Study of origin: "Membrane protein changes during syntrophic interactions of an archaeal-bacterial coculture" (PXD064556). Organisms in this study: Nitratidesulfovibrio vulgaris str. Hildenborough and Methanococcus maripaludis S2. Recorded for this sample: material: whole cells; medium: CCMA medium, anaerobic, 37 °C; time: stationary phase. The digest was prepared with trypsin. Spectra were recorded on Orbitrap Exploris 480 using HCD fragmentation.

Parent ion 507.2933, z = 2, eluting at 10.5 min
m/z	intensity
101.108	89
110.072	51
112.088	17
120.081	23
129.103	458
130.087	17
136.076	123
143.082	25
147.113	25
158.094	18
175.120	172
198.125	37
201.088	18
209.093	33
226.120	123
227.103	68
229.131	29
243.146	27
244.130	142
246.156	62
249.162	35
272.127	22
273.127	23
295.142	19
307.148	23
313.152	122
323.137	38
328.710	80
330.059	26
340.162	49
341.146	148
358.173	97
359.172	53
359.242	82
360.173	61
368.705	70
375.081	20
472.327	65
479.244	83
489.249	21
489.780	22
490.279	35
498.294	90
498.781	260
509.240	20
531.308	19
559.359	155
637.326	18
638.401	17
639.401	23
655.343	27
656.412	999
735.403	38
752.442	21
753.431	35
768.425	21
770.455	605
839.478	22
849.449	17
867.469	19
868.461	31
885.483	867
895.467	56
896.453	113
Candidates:
1) KDNPSIIAR: 99%
PTMs: none
Chemical formula: C43H76N14O14
Precursor mass error: +5.4 ppm
Bond coverage: 8 of 8
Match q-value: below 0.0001
Precursor neutral mass: 1012.572 Da
Order not shown by the fragments: none
Identified fragments:
m/z 175.120: y1 +R
m/z 246.156: y2 +A
m/z 359.242: y3 +I
m/z 472.327: y4 +I
m/z 559.359: y5 +S
m/z 656.412: y6 +P
m/z 328.710: y6^2
m/z 770.455: y7 +N
m/z 885.483: y8 +D
m/z 244.130: b2 +KD
m/z 358.173: b3 +N
m/z 655.343: b6 +PSI
m/z 768.425: b7 +I
m/z 158.094: y1-NH3
m/z 229.131: y2-NH3
m/z 638.401: y6-H2O
m/z 752.442: y7-H2O
m/z 753.431: y7-NH3
m/z 867.469: y8-H2O
m/z 868.461: y8-NH3
m/z 226.120: b2-H2O
m/z 227.103: b2-NH3
m/z 340.162: b3-H2O
m/z 341.146: b3-NH3
m/z 101.108: a1
m/z 498.781: precursor-NH3^2
m/z 112.088: imm. R-NH3